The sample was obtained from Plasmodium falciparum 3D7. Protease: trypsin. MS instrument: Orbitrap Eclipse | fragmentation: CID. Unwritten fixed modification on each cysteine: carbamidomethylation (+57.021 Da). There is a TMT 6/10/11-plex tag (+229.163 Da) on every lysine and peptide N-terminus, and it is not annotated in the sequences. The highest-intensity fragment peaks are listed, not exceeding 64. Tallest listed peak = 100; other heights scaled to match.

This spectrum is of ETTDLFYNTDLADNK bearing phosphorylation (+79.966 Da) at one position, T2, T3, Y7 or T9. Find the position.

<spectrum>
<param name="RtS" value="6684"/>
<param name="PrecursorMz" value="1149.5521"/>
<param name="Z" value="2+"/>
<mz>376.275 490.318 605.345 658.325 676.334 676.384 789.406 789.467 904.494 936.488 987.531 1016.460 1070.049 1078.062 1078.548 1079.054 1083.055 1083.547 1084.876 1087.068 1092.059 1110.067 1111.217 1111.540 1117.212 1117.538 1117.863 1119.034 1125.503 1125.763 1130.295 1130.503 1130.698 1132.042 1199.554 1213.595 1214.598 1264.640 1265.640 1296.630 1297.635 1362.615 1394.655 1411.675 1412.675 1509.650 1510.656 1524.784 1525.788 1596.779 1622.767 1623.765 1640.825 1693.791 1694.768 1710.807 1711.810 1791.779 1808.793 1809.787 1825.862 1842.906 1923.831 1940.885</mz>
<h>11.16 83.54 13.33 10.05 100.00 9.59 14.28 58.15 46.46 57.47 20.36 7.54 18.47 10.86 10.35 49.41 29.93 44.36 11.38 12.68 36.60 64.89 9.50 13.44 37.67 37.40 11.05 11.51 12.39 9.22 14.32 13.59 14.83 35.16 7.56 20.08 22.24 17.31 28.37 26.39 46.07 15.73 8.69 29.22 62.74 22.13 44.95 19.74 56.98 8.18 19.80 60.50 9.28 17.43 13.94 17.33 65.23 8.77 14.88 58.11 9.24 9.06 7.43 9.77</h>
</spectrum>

The fragment evidence, y8 at 1199.554 and b8 at 1213.595, agrees with T9 but not with Y7. The evidence from b4 at 676.334, b6 at 936.488 and b8 at 1213.595 fits T9 and not T3. The observation of b4 at 676.334, b6 at 936.488 and b8 at 1213.595 is consistent with T9 and inconsistent with T2. Modification site T9, peptide ETTDLFYNT[Phospho]DLADNK.

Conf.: 99%
Peak annotations:
676.334: b4
490.318: y2
789.467: y5
936.488: b6
904.494: y6
1296.630: b9-H3PO4
1214.598: b8 isotope
987.531: y7-H3PO4
1213.595: b8
1622.767: y11
1524.784: y11-H3PO4
1710.807: b13-H3PO4
1264.640: y9-H3PO4
1362.615: y9
1808.793: b13
605.345: y3
376.275: y1
658.325: b4-H2O
676.384: y4
1199.554: y8